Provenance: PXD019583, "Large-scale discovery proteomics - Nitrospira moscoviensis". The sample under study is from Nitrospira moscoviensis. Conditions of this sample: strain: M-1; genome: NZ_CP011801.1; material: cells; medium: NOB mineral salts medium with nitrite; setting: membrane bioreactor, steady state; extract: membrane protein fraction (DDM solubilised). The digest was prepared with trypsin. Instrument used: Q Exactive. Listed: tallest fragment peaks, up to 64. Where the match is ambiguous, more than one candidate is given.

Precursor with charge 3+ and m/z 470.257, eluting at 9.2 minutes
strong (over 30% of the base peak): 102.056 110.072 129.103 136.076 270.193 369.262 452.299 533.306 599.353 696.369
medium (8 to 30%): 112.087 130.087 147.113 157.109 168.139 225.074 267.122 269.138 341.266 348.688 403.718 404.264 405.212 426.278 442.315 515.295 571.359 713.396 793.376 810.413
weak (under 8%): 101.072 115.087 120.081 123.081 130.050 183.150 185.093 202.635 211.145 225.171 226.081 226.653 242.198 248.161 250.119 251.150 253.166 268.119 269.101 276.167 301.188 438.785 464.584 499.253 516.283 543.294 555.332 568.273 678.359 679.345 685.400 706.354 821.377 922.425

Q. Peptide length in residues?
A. Number of residues: 11.

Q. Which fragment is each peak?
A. 147.113 is y1 +K, 248.161 is y2 +T, 404.264 is y3 +R, 202.635 is y3²⁺, 533.306 is y4 +E, 696.369 is y5 +Y, 348.688 is y5²⁺, 810.413 is y6 +N, 270.193 is b2 +RL, 369.262 is b3 +V, 599.353 is b5 +TE, 713.396 is b6 +N, 129.103 is y1-H2O, 130.087 is y1-NH3, 515.295 is y4-H2O, 516.283 is y4-NH3, 678.359 is y5-H2O, 679.345 is y5-NH3, 922.425 is y7-NH3, 253.166 is b2-NH3, 452.299 is b4-H2O, 226.653 is b4-H2O²⁺, 242.198 is a2, 341.266 is a3, 571.359 is a5, 685.400 is a6, 464.584 is precursor-NH3³⁺, 102.056 is Imm-E, 112.087 is Imm-R-NH3, 136.076 is Imm-Y

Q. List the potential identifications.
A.
1. RLVTENYERTK, probability 99%

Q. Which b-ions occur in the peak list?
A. b2, b3, b5 and b6.

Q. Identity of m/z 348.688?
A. m/z 348.688 is labelled y5²⁺, which refers to the last 5 residues (YERTK), charge 2+.

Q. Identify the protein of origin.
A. ATP-dependent zinc metalloprotease FtsH (ftsH, A0A0K2GB75), residues 551 to 561.

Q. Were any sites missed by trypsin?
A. 2: after R1 and R9.